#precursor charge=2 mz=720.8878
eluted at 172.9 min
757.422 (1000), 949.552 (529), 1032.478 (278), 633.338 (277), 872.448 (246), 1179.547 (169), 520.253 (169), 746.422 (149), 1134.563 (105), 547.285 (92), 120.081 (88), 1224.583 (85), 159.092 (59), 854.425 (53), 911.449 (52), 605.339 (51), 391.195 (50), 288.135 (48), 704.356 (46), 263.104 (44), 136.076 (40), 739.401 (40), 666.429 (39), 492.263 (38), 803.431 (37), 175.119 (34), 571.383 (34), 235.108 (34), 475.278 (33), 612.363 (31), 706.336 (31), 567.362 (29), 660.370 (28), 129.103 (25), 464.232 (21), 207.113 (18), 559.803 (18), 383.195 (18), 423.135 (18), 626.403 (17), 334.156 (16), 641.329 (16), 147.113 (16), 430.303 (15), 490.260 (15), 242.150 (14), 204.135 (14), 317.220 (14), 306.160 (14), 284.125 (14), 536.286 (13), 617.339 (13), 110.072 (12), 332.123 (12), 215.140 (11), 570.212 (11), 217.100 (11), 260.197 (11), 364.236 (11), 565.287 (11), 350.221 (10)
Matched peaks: 949.552 -> y9, 633.338 -> y11-NH3++, 520.253 -> internal PADVH, 120.081 -> immonium F, 159.092 -> immonium W, 288.135 -> b3-H2O, 666.429 -> y6, 475.278 -> y9++, 567.362 -> y5, 129.103 -> y1-H2O, 559.803 -> y10-NH3++, 383.195 -> internal PADV, 147.113 -> y1, 430.303 -> y4, 204.135 -> y2, 317.220 -> y3, 284.125 -> internal PAD, 110.072 -> immonium H, 364.236 -> internal HII, 350.221 -> internal VHI
Matches:
#1 ASFWPADVHIIGK: firm, 99%
Mods: none | Calculated monoisotopic mass: 1439.7561 Da | Share of listed intensity explained: 32% | Bonds covered: 7 of 12 | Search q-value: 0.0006
Likely co-fragmented peptide: FDFC[Carbamidomethyl]DPLGVSER, 2+, precursor 721.33. Ions: 175.119 -> y1, 263.104 -> b2, 391.195 -> y3, 490.260 -> y4, 547.285 -> y5, 660.370 -> y6, 757.422 -> y7, 872.448 -> y8, 1032.478 -> y9, 1179.547 -> y10

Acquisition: Organisms in this study: Homo sapiens and Toxoplasma gondii RH. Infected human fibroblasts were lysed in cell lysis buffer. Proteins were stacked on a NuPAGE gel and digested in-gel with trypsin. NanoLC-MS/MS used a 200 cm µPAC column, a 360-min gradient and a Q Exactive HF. For digestion, trypsin was used. The data come from Q Exactive HF.